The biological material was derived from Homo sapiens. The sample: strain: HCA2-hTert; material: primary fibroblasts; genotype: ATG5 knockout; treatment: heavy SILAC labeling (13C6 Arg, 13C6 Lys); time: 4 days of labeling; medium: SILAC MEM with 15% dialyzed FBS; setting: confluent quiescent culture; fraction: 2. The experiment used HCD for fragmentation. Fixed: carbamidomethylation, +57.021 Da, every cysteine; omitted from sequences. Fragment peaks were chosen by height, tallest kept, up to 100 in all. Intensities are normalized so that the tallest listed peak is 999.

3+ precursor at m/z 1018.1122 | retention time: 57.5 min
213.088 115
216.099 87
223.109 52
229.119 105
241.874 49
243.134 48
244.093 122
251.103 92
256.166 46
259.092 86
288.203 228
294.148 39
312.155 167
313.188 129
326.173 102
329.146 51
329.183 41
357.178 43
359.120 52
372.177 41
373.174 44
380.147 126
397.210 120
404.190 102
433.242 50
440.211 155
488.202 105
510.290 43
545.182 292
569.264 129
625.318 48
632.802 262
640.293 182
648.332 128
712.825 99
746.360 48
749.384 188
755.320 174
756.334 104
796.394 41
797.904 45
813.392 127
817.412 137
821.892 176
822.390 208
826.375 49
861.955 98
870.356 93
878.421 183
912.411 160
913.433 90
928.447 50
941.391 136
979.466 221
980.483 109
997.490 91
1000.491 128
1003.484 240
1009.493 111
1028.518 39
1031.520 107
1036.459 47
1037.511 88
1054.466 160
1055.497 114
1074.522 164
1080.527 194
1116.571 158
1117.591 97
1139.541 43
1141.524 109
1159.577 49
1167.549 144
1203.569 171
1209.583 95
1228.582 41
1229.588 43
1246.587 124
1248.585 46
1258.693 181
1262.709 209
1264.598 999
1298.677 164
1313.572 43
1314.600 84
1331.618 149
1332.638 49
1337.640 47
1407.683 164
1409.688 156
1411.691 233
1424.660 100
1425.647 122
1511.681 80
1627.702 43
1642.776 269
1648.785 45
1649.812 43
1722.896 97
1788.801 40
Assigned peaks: 433.242 y4+; 648.332 y6+; 749.384 y7+; 878.421 y8+; 979.466 y9+; 1080.527 y10+; 1167.549 y11+; 1264.598 y12+; 632.802 y12++; 1424.660 y13+; 712.825 y13++; 1511.681 y14+; 756.334 y14++; 545.182 b5+; 755.320 b7+; 870.356 b8+; 941.391 b9+; 1054.466 b10+; 1313.572 b13+; 1246.587 y12-H2O+; 1036.459 b10-H2O+; 326.173 DPI internal; 329.183 ALSG internal; 359.120 DDQ internal; 373.174 LSGD internal; 397.210 PIDA internal; 510.290 PIDAL internal
Best match: ADDQDPIDALSGDLDSCPSTTETSQNTAK (0.99)
Mods: only the fixed ones
Monoisotopic mass: 3051.3099 Da
Error: +1.6 ppm
Explained intensity: 35%
Bond coverage: 16 of 28
Protein match: Calpastatin (CAST, P20810)
Order taken from the database: A1-D5, P6-I7, S11-D13, L14-D15, S24-Q25, N26-K29